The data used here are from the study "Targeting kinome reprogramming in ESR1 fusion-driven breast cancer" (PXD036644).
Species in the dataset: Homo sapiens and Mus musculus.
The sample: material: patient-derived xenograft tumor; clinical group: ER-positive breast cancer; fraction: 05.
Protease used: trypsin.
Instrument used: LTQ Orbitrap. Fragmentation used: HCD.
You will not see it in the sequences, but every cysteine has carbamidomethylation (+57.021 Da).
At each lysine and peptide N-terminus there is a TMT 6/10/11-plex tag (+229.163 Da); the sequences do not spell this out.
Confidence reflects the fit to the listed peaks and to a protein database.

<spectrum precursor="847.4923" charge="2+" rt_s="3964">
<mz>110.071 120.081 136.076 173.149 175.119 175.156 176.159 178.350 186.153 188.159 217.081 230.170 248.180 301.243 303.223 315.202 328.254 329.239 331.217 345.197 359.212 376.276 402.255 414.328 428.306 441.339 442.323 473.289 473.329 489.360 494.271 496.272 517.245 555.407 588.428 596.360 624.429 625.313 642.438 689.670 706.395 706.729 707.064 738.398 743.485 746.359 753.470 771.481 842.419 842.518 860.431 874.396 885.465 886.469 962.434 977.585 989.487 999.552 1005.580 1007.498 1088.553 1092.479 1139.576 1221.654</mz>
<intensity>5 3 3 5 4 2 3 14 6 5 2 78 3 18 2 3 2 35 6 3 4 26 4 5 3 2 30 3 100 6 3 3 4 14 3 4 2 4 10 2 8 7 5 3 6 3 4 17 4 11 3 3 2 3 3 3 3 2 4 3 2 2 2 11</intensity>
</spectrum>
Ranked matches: {"VILSEAYTDPK": 0.99}
Mods: only the fixed ones | Elemental formula: C72[13C]8H130N14[15N]2O23 | Calculated mass: 1692.9704 Da | Backbone bonds with an ion: 9 of 10 | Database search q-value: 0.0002 | Protein: Tumor necrosis factor receptor type 1-associated DEATH domain protein (Tradd, Q3U0V2) | Position in protein: 26-36 | Measured neutral mass: 1692.970 Da
Assigned peaks:
imm Y	136.076
int(SE)	217.081
whole tag	230.170
a1	301.243
b1	329.239
y1	376.276
a2	414.328
b2	442.323
y2	473.329
b3	555.407
b4-H2O	624.429
b4	642.438
a5	743.485
b5-H2O	753.470
b5	771.481
b6	842.518
a7	977.585
b7	1005.580
y8	1139.576
b9	1221.654